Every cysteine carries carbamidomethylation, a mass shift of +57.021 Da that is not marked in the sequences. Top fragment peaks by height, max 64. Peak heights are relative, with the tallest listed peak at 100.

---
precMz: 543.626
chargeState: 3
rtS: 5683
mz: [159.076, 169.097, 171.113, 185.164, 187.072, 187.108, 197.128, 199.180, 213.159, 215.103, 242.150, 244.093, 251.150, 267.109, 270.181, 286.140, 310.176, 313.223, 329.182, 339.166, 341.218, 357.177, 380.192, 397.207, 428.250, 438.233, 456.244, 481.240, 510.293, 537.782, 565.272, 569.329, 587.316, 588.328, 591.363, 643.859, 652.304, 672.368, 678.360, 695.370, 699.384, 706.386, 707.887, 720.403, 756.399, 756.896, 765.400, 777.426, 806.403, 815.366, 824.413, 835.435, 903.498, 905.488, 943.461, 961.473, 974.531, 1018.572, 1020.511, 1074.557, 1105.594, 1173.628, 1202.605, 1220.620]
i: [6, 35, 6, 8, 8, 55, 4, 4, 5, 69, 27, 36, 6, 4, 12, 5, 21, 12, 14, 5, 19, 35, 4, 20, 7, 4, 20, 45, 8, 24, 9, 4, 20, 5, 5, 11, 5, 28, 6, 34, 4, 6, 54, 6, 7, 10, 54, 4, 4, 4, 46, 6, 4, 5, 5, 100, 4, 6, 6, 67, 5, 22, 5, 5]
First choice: VDAGLVIHEGQLSYK
Assignment confidence: almost certain, 99%
Modified residues: none
Formula: C73H117N19O23
Theoretical neutral mass: 1627.8570 Da
Share of listed intensity explained: 85%
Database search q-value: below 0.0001
Matched peaks: 961.47: y8; 215.10: b2; 1074.56: y9; 187.11: a2; 765.40: y14++; 707.89: y13++; 824.41: y7; 481.24: y8++; 244.09: int(DAG); 357.18: int(DAGL); 695.37: y6; 672.37: y12++; 242.15: int(QL); 537.78: y9++; 1173.63: y10; 310.18: y2; 397.21: y3; 587.32: y10++; 456.24: b5; 341.22: int(AGLV); 329.18: int(QLS); 270.18: int(GLV); 643.86: y11++; 756.90: y14-H2O++ M+1; 187.07: int(DA); 510.29: y4; 185.16: int(LV-CO); 756.40: y14-H2O++; 428.25: a5; 171.11: int(GL); 159.08: int(DA-CO); 251.15: int(IH); 943.46: y8-H2O; 213.16: int(LV); 286.14: b3; 267.11: int(HE); 380.19: int(IHE); 438.23: b5-H2O; 806.40: y7-H2O

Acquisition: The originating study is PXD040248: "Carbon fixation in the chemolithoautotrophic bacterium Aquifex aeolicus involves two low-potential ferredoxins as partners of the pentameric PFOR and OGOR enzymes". Species of origin: Aquifex aeolicus. Sample details: strain: VF5; material: cells; medium: SME mineral medium with thiosulfate under H2/CO2; time: late exponential phase; extract: total protein extract (5% SDS), S-Trap digestion. Protease: trypsin. Peptides were fragmented with HCD and the spectra were recorded on Q Exactive.